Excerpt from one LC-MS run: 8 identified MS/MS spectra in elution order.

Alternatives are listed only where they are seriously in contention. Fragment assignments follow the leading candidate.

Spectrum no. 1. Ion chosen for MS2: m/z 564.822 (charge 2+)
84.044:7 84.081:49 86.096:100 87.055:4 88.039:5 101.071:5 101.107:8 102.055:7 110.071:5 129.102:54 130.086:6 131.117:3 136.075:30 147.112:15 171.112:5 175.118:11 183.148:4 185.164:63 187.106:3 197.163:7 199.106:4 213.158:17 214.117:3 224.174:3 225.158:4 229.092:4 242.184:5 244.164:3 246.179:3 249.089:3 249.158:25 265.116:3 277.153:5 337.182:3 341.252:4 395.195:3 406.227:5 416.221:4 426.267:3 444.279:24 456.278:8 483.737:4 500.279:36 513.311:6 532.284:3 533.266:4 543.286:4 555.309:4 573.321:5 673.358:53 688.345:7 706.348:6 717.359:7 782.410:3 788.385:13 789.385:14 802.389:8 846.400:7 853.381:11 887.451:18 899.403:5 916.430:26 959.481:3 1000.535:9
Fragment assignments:
84.044: Q-NH3 immonium
84.081: K-NH3 immonium
86.096: L/I immonium
88.039: D immonium
101.071: Q immonium
101.107: a1
175.118: y1
224.174: b2-H2O
225.158: b2-NH3
242.184: b2
337.182: y6 2+
341.252: b3
456.278: b4
673.358: y6
788.385: y7
887.451: y8
1000.535: y9
Rank 1: KLVDPTTAQR (99%)
PTMs: none
Molecular formula: C48H85N15O16
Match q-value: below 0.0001
Stretches of unproven order: P5-Q9

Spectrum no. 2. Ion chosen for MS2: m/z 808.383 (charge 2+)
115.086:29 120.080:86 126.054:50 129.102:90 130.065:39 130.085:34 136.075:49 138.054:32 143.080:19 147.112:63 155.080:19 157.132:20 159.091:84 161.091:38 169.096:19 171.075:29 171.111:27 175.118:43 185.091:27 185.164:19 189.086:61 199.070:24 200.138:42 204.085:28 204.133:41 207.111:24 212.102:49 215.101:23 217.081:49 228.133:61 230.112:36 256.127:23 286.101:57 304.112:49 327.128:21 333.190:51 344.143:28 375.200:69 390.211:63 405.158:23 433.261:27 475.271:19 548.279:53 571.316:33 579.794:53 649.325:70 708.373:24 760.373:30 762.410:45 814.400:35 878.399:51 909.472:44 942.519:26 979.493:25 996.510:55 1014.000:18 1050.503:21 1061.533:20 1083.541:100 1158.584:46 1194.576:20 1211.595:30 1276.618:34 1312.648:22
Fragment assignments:
120.080: F immonium
129.102: y1-H2O
130.085: y1-NH3
147.112: y1
159.091: W immonium
161.091: a2
171.075: b2-H2O
189.086: b2
199.070: DT-H2O internal
204.133: y2
212.102: TQ-H2O internal
217.081: DT internal
230.112: TQ internal
286.101: b3-H2O
304.112: b3
390.211: y3
405.158: b4
548.279: y5
649.325: y6
762.410: y7
909.472: y8
996.510: y9
1083.541: y10
1194.576: y11-NH3
1211.595: y11
1312.648: y12
Rank 1: TSDTQSSFLTGTWGK (99%)
PTMs: none
Molecular formula: C70H106N18O26
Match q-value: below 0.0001
Stretches of unproven order: T1-S2, G11-T12

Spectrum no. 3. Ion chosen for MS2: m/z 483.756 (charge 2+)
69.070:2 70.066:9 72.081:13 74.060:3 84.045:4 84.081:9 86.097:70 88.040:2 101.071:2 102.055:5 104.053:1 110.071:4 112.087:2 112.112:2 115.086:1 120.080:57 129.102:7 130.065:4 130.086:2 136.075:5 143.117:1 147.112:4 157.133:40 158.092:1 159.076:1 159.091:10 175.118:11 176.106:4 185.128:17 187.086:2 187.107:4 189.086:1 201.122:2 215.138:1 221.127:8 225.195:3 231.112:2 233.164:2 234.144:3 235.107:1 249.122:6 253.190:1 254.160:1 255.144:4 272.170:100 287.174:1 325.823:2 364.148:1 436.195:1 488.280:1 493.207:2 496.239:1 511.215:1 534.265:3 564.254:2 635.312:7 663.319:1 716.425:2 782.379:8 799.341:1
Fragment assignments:
70.066: P immonium
74.060: T immonium
86.097: L/I immonium
88.040: D immonium
112.087: R-NH3 immonium
120.080: F immonium
157.133: a2
158.092: y1-NH3
175.118: y1
185.128: b2
221.127: FT-CO internal
231.112: FT-H2O internal
249.122: FT internal
254.160: y2-H2O
255.144: y2-NH3
272.170: y2
364.148: TFD internal
511.215: FTFD internal
534.265: y4
635.312: y5
782.379: y6
Rank 1: ALFTFDPR (99%)
PTMs: none
Molecular formula: C46H67N11O12
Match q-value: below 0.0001
Stretches of unproven order: A1-L2, F5-D6

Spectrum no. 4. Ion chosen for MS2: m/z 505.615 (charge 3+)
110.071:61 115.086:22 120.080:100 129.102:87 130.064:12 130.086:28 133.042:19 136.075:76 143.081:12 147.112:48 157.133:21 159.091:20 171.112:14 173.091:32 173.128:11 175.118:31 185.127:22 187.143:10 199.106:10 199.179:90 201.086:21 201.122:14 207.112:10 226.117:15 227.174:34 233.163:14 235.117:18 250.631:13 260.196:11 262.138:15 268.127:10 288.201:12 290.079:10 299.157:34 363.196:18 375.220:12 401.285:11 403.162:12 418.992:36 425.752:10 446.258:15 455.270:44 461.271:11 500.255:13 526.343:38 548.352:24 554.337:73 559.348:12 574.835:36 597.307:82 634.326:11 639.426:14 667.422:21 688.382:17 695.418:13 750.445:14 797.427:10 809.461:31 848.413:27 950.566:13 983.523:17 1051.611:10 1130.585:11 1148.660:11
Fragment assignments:
120.080: b2-NH3 2+
129.102: y1-H2O
130.086: y1-NH3
133.042: C(cam) immonium
147.112: y1
262.138: y2
375.220: y3
403.162: LC(cam)E internal
446.258: y4
455.270: b5
526.343: a6
554.337: b6
639.426: a7
667.422: b7
688.382: y6
848.413: y7
Rank 1: RVAAGVLC(cam)ELALDK (90%)
PTMs: carbamidomethylation on C8
Molecular formula: C65H115N19O20S
Stretches of unproven order: R1-G5, E9-L10
Likely interfering peptide: LLLADPQHFSVTVPHTSR [z=4] - y1 175.118, b2 227.174, y3 363.196, y4 500.255, y5 597.307, y9 983.523, y10 1130.585

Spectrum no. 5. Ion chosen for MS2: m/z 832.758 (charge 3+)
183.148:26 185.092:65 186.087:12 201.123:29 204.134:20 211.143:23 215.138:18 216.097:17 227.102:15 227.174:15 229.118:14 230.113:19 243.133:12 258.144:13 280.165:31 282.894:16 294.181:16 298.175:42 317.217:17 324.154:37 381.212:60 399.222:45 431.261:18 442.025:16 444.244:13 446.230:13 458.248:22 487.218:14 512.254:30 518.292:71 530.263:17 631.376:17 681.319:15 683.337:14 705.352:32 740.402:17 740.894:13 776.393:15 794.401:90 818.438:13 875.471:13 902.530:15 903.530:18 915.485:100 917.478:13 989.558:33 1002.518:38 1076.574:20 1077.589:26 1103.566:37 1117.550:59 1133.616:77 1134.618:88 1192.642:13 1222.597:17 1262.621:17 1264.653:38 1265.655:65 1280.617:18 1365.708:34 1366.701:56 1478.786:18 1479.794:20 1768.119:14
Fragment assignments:
216.097: ASG internal
258.144: y2-NH3
324.154: PPE internal
458.248: y8 2+
487.218: PPEY internal
681.319: b8
705.352: y6
776.393: b9-H2O
794.401: b9
818.438: y7
915.485: y8
1002.518: y9
1103.566: y10
1117.550: b12
1280.617: b13
Rank 1: APASGPAELPPEYLTSPLSQQSQK (90%)
PTMs: none
Molecular formula: C110H174N28O38
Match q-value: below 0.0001
Stretches of unproven order: A1-E8, P10-E12, S19-K24
Likely interfering peptide: SPLTMGSSGTLISNLGK [z=2] - b2 185.092, y2 204.134, b3 298.175, y3 317.217, b4 399.222, y4 431.261, y5 518.292, b5 530.263, y6 631.376, y9 902.530, y10 989.558, y12 1133.616, y13 1264.653, y14 1365.708, y15 1478.786

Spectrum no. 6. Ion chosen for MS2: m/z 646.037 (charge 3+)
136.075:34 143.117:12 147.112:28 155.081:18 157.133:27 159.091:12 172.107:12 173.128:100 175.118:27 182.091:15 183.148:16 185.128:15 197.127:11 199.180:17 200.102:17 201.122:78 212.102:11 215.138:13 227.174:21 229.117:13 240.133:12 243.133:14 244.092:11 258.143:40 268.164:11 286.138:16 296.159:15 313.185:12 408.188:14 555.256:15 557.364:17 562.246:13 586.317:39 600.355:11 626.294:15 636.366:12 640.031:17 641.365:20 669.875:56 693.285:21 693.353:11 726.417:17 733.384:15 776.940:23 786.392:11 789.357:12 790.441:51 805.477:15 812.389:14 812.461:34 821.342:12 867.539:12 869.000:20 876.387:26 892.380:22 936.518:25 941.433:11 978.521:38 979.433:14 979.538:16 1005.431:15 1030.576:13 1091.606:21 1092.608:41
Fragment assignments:
172.107: a2
175.118: y1
182.091: b2-H2O
200.102: b2
268.164: IGP internal
286.138: GID internal
296.159: b3-NH3
313.185: b3
600.355: y5
640.031: p-H2O 3+
641.365: y12 2+
669.875: y13 2+
726.417: y14 2+
776.940: y15 2+
812.461: y16 2+
869.000: y17 2+
1091.606: b12-NH3
Rank 1: QALATIGPISVGIDATRPR (90%)
PTMs: none
Molecular formula: C84H146N26O26
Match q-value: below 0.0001
Stretches of unproven order: Q1-A2, P8-D14, A15-P18

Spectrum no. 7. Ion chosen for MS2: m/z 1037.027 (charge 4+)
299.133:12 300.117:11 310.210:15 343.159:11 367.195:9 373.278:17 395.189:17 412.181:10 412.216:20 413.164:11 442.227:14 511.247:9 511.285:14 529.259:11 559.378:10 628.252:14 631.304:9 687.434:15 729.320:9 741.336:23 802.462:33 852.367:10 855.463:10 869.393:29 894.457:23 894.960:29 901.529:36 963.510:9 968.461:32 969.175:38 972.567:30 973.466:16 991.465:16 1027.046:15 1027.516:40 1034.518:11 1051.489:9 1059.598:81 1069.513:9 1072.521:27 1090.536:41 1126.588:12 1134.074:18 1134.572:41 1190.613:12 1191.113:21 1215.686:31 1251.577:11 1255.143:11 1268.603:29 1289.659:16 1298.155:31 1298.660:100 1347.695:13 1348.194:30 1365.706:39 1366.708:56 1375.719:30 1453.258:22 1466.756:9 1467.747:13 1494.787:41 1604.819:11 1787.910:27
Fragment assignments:
300.117: PDS internal
343.159: VDQ internal
373.278: y3
412.181: AQPD internal
413.164: PGEE internal
442.227: PSSAV internal
559.378: y5
628.252: PGEETN internal
631.304: b6-H2O
687.434: y6
802.462: y7
894.457: y17 2+
894.960: y17 2+ isotope
901.529: y8
972.567: y9
991.465: b10
1059.598: y10
1072.521: b11-H2O
1090.536: b11
1215.686: y12
1375.719: y13
1787.910: y17
Rank 1: VSVEFSPSSAVPGEETNLQVTAQPDSLC(cam)GVSAVDQSVLIK (90%)
PTMs: carbamidomethylation on C28
Molecular formula: C178H290N46O65S
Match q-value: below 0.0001
Stretches of unproven order: V1-A10, P12-Q23, P24-L27, G29-V30, S36-V37, L38-K40
Likely interfering peptide: NSPLVSQLSLYDIAHTPGVAADLSHIETR [z=3] - b3 299.133, b4 412.216, b5 511.285, y7 855.463, y13 1365.706, y14 1466.756

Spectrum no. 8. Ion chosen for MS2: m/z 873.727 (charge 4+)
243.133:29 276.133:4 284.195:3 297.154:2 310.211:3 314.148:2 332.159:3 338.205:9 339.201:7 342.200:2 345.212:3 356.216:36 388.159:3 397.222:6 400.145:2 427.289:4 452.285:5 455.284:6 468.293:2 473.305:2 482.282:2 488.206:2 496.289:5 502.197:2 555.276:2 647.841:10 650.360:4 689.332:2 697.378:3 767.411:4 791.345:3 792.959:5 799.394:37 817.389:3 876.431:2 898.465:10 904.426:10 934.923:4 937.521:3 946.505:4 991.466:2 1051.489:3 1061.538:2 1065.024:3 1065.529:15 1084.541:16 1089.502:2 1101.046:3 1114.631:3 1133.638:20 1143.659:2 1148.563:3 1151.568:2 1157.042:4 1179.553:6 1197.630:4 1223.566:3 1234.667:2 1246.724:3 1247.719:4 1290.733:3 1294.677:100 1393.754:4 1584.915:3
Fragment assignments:
482.282: y4
650.360: b6
767.411: y7
792.959: y15 2+
937.521: y9
946.505: b9
1133.638: y11
1246.724: y12
1247.719: y12 isotope
1584.915: y15
Rank 1: ALHNLTPQAPDYMAATVLPQLLPVAVGIDLHGR (90%)
PTMs: none
Molecular formula: C158H255N43O44S
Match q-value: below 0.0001
Stretches of unproven order: A1-T6, P7-A9, P10-L18, P19-L21, P23-V24, A25-V26, G27-D29, L30-R33
Likely interfering peptide: FRC(cam)PETLFQPSFIGMESAGIHETTYNSIMK [z=4] - b6 791.345, b7 904.426, b9 1179.553, y10 1223.566

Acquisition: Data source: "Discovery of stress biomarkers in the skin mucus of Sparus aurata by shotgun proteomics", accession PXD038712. The sample under study is from Sparus aurata. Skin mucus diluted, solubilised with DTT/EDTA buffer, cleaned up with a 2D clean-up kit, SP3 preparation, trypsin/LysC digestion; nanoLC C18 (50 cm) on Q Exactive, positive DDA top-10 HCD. Recorded for this sample: material: skin mucus; treatment: hypoxia. Protease used: trypsin. Instrument | Q Exactive.